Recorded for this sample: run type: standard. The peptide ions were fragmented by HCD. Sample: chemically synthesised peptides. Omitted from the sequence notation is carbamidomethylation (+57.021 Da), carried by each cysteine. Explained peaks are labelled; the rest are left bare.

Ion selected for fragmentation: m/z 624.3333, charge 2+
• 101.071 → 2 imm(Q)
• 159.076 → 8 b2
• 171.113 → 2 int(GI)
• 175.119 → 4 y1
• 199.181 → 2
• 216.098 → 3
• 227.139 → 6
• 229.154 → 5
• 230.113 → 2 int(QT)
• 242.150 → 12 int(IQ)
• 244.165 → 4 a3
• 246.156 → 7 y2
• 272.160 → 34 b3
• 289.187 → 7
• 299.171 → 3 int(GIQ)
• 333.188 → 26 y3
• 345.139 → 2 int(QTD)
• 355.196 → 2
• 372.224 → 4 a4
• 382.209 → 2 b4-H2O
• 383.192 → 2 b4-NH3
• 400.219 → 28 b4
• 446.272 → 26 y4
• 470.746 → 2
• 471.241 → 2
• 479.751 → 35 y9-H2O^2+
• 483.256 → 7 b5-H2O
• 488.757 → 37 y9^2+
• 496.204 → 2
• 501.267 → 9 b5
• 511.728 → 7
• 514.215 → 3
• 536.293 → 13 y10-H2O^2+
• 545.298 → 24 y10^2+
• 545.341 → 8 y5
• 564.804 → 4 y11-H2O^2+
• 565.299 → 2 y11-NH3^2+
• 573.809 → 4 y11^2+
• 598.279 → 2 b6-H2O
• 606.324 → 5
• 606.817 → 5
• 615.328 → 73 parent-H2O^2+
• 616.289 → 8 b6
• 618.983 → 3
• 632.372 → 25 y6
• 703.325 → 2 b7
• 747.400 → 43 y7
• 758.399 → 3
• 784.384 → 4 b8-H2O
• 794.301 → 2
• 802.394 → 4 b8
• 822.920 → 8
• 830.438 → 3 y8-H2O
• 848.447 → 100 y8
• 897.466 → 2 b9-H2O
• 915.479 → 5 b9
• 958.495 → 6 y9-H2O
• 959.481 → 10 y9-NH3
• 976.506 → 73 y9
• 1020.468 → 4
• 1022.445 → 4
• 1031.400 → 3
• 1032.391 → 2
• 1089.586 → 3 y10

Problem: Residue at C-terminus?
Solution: R, that is, arginine.

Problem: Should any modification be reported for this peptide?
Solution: No, none.

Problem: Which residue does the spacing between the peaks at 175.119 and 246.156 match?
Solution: Between the peaks lies a gap of 71.037, matching alanine (A), for which the residue mass is 71.037.

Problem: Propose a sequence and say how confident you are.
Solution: TGIQTDSVLSAR
Probability correct: 99%
Runners-up: none